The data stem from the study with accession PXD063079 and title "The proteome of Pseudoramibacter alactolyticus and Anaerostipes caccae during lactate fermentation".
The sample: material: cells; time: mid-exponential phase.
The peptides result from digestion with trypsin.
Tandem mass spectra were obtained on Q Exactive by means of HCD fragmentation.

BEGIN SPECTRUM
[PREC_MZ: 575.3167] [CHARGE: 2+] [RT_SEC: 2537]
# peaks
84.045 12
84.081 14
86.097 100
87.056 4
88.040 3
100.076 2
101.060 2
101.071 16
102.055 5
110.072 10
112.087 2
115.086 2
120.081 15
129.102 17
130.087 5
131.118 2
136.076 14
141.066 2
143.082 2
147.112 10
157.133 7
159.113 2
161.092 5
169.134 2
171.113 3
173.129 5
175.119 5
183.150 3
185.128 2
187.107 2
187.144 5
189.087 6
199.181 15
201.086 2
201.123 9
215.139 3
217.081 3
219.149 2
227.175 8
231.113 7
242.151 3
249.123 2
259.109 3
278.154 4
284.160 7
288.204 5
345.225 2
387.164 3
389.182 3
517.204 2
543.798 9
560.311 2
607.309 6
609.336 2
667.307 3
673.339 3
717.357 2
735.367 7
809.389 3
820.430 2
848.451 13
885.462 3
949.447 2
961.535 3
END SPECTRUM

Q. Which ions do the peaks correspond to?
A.
- 84.045: imm. E-H2O
- 84.081: imm. K-NH3
- 86.097: imm. L/I
- 101.071: imm. Q
- 102.055: imm. E
- 129.102: y1-H2O
- 130.087: y1-NH3
- 147.112: y1
- 161.092: a2
- 189.087: b2
- 278.154: y2
- 284.160: b3-H2O
- 389.182: y3-H2O
- 607.309: y5
- 717.357: y6-H2O
- 735.367: y6
- 848.451: y7
- 961.535: y8

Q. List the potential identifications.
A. TSILQSLEMK - very strong, 99%

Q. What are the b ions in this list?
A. b2.

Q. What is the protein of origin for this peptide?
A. 2-dehydropantoate 2-reductase (ANACAC_01740, B0MDU7, Anaerostipes caccae), residues 259 to 268.

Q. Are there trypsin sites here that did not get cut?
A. Count: 0.